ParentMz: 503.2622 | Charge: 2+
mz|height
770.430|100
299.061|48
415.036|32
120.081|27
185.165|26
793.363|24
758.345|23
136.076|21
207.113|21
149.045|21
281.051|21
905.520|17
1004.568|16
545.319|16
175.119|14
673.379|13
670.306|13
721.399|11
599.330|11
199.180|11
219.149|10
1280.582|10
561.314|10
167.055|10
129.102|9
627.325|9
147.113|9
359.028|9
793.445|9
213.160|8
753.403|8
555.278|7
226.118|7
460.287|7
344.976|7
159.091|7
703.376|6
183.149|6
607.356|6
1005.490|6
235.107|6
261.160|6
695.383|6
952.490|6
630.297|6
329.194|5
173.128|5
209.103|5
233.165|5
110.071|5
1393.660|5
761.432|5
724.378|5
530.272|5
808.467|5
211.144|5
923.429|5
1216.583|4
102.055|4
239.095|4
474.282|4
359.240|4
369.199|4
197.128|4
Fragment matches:
  136.076 Y immonium
  159.091 W immonium
  175.119 y1+
  185.165 a2+
  213.160 b2+
  329.194 y3+
  630.297 y5+
  793.363 y6+
Best hit: VIYWDGPR
Conf.: 90%
Close rivals: n/a
Modifications: none
Elemental formula: C48H68N12O12
Matched intensity: 15%
Backbone bonds with an ion: 4 of 7
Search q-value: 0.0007
Measured neutral mass: 1004.510 Da

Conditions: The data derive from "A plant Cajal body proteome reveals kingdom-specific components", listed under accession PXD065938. Taxon: Nicotiana benthamiana. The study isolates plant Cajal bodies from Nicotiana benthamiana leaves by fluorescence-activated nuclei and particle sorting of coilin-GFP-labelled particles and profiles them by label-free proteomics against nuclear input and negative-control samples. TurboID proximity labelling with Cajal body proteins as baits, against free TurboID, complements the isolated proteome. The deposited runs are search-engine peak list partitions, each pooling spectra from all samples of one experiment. Sample details: material: leaf nuclear fractions and isolated Cajal bodies; extract: fluorescence-activated sorted nuclei and particles, crosslink reversed; method: label-free, Orbitrap Exploris 480, top20 HCD; pooled peak list. Digest: trypsin. Fragment m/z values are singly charged equivalents where a charge could be assigned, and as recorded otherwise.